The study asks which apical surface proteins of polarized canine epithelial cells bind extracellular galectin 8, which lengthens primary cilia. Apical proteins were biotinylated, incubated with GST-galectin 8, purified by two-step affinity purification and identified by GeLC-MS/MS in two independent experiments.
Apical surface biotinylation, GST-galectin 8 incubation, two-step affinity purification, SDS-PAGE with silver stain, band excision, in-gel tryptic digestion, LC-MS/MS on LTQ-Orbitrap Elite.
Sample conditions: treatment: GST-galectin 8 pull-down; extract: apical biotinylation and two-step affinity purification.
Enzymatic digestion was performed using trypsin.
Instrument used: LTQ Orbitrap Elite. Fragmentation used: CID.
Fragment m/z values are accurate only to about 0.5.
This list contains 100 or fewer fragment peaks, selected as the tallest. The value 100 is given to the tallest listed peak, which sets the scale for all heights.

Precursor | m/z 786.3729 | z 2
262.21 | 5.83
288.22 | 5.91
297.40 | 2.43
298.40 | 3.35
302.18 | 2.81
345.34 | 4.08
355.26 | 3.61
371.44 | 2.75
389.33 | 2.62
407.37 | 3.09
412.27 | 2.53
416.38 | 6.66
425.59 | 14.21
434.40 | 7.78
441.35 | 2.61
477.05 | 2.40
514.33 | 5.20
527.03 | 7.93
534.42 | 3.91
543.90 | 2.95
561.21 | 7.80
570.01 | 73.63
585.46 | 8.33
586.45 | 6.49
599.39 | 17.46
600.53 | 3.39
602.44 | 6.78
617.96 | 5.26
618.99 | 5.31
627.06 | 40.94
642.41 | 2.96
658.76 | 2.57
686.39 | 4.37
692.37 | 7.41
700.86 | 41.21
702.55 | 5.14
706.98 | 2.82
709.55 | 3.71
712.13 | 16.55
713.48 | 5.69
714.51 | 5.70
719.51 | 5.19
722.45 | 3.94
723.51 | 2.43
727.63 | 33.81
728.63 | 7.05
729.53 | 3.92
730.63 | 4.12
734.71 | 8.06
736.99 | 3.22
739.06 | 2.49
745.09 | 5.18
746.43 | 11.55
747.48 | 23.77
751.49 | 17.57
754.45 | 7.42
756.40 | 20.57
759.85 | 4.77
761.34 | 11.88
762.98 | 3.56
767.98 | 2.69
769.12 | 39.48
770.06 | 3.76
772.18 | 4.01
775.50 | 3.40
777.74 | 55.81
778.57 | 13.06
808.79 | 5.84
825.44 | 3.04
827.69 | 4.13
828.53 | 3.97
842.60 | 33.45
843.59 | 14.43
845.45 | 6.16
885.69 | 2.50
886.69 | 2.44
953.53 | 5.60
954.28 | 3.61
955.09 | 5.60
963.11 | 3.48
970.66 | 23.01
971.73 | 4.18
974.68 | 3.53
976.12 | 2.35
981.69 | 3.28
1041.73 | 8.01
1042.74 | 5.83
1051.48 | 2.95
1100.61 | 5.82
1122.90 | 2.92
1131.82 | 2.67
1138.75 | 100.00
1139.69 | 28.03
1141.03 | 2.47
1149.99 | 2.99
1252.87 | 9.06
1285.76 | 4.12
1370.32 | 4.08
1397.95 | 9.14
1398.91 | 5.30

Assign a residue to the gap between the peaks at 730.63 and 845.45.
The match is aspartate (D): gap 114.82, residue mass 115.03.

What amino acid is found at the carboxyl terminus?
R = arginine.

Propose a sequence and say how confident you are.
ATFNPAQDQC[+71.0371]HIR [90%]

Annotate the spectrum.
[(416.38, "b4-H2O"), (425.59, "y3"), (434.40, "b4"), (514.33, "b5-NH3"), (570.01, "y9++"), (585.46, "b6-NH3"), (599.39, "y4"), (600.53, "y4 13C"), (602.44, "b6"), (627.06, "y10++"), (709.55, "y5-H2O"), (713.48, "b7-NH3"), (727.63, "y5"), (728.63, "y5 13C"), (730.63, "b7"), (777.74, "precursor-H2O++"), (827.69, "b8-H2O"), (842.60, "y6"), (843.59, "y6 13C"), (845.45, "b8"), (970.66, "y7"), (971.73, "y7 13C"), (1041.73, "y8"), (1042.74, "y8 13C"), (1138.75, "y9"), (1139.69, "y9 13C"), (1252.87, "y10"), (1397.95, "b12"), (1398.91, "b12 13C")]

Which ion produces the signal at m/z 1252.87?
m/z 1252.87 is y10: the last 10 residues (NPAQDQCHIR), charge 1+.